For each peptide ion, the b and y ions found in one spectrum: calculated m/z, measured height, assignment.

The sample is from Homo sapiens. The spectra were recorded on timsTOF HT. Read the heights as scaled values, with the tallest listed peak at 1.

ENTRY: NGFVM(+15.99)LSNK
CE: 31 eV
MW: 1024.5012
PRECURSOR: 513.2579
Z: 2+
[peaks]
261.156 <0.56> y2+
319.140 <1.00> b3+
348.188 <0.49> y3+
461.272 <0.35> y4+
608.307 <0.57> y5+
707.376 <0.38> y6+
854.444 <0.50> y7+
911.466 <0.38> y8+

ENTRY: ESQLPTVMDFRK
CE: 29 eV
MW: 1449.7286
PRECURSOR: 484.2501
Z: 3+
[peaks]
345.140 <0.55> b3+
348.679 <0.51> y5++
450.282 <0.38> y3+
497.263 <0.61> y8++
553.805 <0.70> y9++
555.277 <0.43> b5+
565.309 <0.80> y4+
656.325 <0.33> b6+
696.350 <0.38> y5+
795.418 <1.00> y6+
896.466 <0.38> y7+
993.519 <0.21> y8+

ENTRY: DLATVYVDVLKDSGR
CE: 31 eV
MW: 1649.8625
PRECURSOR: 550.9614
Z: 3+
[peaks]
229.118 <0.20> b2+
300.155 <0.26> b3+
319.172 <1.00> y3+
434.199 <0.52> y4+
445.241 <0.34> y8++
494.775 <0.67> y9++
562.294 <0.28> y5+
576.306 <0.61> y10++
625.841 <0.37> y11++
675.378 <0.27> y6+
676.364 <0.44> y12++
711.883 <0.64> y13++
774.447 <0.34> y7+
889.474 <0.61> y8+
988.542 <0.25> y9+
1151.605 <0.34> y10+
1250.674 <0.22> y11+

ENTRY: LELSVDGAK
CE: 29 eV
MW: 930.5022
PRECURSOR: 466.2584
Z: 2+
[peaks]
243.134 <0.09> b2+
275.171 <0.12> y3+
356.218 <0.12> b3+
390.198 <0.39> y4+
489.267 <0.14> y5+
576.299 <0.50> y6+
689.383 <1.00> y7+
818.425 <0.27> y8+

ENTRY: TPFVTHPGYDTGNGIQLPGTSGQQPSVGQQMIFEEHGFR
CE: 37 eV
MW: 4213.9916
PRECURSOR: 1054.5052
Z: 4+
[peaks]
645.310 <0.34> y5+
683.351 <0.56> b6+
722.828 <0.39> b14++
779.370 <0.75> b15++
780.404 <1.00> b7+
843.400 <0.49> b16++
881.422 <0.42> y15++
899.942 <0.85> b17++
945.452 <0.59> y16++
948.468 <0.46> b18++
976.979 <0.76> b19++
1037.992 <0.63> y18++
1081.508 <0.47> y19++
1099.529 <0.25> b22++
1160.542 <0.80> y21++
1209.069 <0.75> y22++
1265.611 <0.46> y23++
1273.585 <0.32> b12+
1329.640 <0.31> y24++

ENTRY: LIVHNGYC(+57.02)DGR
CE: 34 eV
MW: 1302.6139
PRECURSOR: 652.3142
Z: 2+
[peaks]
227.175 <0.16> b2+
232.140 <0.31> y2+
326.244 <0.08> b3+
347.167 <0.11> y3+
463.303 <0.27> b4+
507.198 <0.15> y4+
577.346 <0.07> b5+
634.367 <0.19> b6+
670.261 <0.17> y5+
727.283 <0.58> y6+
797.430 <0.15> b7+
841.326 <1.00> y7+
957.461 <0.07> b8+
978.385 <0.34> y8+
1072.488 <0.16> b9+
1077.453 <0.22> y9+
1129.510 <0.12> b10+
1190.537 <0.10> y10+

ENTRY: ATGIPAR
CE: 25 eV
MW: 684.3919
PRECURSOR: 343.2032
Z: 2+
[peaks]
230.114 <0.01> b3+
246.156 <0.03> y2+
343.198 <0.01> b4+
343.209 <0.67> y3+
440.250 <0.02> b5+
456.293 <0.10> y4+
513.314 <1.00> y5+
614.362 <0.20> y6+

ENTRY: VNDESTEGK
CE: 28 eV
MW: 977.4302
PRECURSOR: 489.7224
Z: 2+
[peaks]
333.177 <0.86> y3+
434.225 <0.63> y4+
521.257 <0.39> y5+
650.299 <0.30> y6+
765.326 <0.39> y7+
879.369 <1.00> y8+

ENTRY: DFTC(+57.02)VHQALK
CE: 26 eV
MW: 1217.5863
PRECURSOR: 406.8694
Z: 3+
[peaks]
260.197 <0.27> y2+
298.679 <0.43> y5++
331.234 <0.38> y3+
428.229 <0.42> y7++
459.293 <0.28> y4+
478.753 <0.26> y8++
480.206 <0.31> b8++
596.352 <0.82> y5+
623.249 <0.28> b5+
695.420 <1.00> y6+
855.451 <0.42> y7+
888.367 <0.23> b7+
959.404 <0.27> b8+

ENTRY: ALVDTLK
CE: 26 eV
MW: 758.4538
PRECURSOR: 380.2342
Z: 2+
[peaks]
260.197 <0.35> y2+
361.245 <0.30> y3+
399.224 <0.16> b4+
476.271 <0.67> y4+
575.340 <1.00> y5+
688.424 <0.43> y6+

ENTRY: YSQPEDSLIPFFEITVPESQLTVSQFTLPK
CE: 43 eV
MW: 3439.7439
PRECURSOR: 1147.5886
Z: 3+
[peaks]
357.250 <0.48> y3+
605.257 <0.57> b5+
787.925 <1.00> y14++
820.456 <0.52> y7+
920.400 <0.60> b8+
1033.484 <0.41> b9+
1204.641 <0.95> y21++
1277.605 <0.74> b11+
1574.842 <0.46> y14+
1639.348 <0.31> y29++